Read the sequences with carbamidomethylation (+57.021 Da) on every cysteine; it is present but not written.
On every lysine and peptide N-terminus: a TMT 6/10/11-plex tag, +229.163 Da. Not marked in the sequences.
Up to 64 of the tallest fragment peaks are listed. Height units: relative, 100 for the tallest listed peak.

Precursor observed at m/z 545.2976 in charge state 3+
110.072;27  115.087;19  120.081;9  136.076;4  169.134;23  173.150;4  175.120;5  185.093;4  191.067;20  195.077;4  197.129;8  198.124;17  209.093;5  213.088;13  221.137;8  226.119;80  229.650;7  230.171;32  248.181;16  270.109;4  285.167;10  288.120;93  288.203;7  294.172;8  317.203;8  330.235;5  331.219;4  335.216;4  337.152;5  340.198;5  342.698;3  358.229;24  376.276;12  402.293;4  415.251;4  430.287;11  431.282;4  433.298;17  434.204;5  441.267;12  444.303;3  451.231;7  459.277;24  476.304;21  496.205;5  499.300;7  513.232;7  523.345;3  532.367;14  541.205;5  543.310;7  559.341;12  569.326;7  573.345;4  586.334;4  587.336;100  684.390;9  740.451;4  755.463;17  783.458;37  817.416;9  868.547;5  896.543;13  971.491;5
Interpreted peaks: no assignments
Assignment: unidentified

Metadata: The analysed material came from Mus musculus. Experimental condition: strain: C57BL/6J; material: pancreatic islets.